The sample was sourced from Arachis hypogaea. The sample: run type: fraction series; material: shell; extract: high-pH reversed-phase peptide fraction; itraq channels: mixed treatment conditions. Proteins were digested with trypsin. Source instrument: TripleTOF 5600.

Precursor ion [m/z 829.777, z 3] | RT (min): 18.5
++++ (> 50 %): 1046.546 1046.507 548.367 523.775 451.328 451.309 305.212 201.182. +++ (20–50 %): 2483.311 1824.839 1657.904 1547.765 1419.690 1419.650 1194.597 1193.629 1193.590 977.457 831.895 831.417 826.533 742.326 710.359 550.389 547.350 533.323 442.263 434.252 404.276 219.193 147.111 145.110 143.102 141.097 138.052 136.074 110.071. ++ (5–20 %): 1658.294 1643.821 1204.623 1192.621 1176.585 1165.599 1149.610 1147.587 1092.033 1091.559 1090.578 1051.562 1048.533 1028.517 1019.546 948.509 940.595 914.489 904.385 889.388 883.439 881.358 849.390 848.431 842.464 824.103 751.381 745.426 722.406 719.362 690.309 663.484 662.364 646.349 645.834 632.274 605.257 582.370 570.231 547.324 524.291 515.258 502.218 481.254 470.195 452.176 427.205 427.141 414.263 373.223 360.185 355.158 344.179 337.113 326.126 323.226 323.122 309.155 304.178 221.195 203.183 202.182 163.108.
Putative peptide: (itraq8)-HFRGEDFPEQNYIVK(itraq8) - very strong, 99%
Bond coverage: 11 of 14
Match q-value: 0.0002
Source protein: Formate dehydrogenase, mitochondrial (Ahy_A05g022553, A0A444Z225)
Organism: Arachis hypogaea
Precursor neutral mass: 2486.309 Da
Residues whose order the peaks leave open: F2-R3, G4-D6
Fragment ions: 451.309 y1; 1046.546 b6; 305.212 intact tag; 523.775 b6++; 550.389 y2; 1824.839 b12; 110.071 imm. H; 831.417 b11++; 1547.765 b10; 826.533 y4; 1419.690 b9; 442.263 b1; 136.074 imm. Y; 710.359 b9++; 1194.597 b7 isotope; 1193.590 b7; 940.595 y5; 1028.517 b6-H2O; 1176.585 b7-NH3; 632.274 PEQNY internal; 824.103 parent-NH3+++; 914.489 b5-NH3; 645.834 b8++; 515.258 b6-NH3++; 373.223 b3++